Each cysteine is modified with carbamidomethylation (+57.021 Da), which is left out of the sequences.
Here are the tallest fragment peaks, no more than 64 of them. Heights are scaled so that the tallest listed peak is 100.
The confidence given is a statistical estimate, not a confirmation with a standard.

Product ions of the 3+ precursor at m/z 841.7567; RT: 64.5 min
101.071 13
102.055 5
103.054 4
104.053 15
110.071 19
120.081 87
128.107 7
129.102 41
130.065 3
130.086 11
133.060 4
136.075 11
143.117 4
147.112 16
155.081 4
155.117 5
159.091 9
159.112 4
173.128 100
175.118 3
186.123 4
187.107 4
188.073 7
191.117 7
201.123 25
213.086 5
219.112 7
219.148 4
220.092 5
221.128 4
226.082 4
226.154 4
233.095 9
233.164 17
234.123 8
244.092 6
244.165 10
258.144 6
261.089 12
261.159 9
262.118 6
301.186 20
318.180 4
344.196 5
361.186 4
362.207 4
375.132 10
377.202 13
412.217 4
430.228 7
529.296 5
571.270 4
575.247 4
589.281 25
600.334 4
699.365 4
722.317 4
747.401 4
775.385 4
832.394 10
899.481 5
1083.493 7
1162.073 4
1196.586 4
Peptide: TVGGKEDVIWELLNHAQEH(+15.99)FGK
Estimated probability: 35%
Observed mass: 2522.248 Da
Peak identities: 173.13 [a2], 120.08 [Imm-F], 129.10 [y1-H2O], 201.12 [b2], 110.07 [Imm-H], 147.11 [y1], 101.07 [Imm-Q], 130.09 [y1-NH3], 832.39 [y7], 159.09 [Imm-W], 1083.49 [y9], 258.14 [b3], 102.06 [Imm-E], 899.48 [b9], 187.11 [y2-NH3], 1162.07 [y20 2+], 186.12 [y2-H2O], 1196.59 [y10]

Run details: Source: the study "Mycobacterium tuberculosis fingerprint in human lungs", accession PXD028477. The study covers Homo sapiens and Mycobacterium tuberculosis H37Rv. Conditions of this sample: material: exhaled breath condensate; extract: total protein, trypsin digest. Proteolytic enzyme: trypsin. Data were collected on Q Exactive HF-X.